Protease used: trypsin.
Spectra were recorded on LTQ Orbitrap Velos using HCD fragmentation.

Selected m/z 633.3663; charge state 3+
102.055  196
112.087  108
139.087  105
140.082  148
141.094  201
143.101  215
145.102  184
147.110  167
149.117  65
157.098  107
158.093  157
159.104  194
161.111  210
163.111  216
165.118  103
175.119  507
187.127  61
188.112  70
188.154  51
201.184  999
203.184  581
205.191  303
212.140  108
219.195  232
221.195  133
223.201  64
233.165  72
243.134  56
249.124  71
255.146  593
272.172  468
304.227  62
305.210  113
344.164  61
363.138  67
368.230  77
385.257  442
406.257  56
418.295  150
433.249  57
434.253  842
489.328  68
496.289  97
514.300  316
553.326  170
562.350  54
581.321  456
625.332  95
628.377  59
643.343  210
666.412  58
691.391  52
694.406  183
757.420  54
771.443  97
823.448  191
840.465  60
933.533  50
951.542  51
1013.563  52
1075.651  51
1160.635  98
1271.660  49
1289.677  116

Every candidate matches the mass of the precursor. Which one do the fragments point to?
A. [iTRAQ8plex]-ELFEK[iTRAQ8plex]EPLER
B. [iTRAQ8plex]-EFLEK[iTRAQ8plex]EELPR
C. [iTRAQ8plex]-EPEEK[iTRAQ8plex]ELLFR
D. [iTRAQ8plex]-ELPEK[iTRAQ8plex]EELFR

Best fit: B
Matching the b and y ions to the spectrum gives 8 for A, 12 for B, 2 for C and 2 for D.

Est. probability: 99%
Annotated peaks: immonium E = 102.06 | immonium R-NH3 = 112.09 | y1-NH3 = 158.09 | y1 = 175.12 | internal LE = 243.13 | y2-NH3 = 255.15 | y2 = 272.17 | intact tag = 305.21 | y3-NH3 = 368.23 | y3 = 385.26 | a1 = 406.26 | b1 = 434.25 | y4-H2O = 496.29 | y4 = 514.30 | a2 = 553.33 | internal EK[iTRAQ8plex] = 562.35 | b2 = 581.32 | y5-H2O = 625.33 | b5²⁺ = 628.38 | y5 = 643.34 | a3 = 666.41 | internal EK[iTRAQ8plex]E = 691.39 | b3 = 694.41 | b7²⁺ = 757.42 | b4 = 823.45 | y6 = 1075.65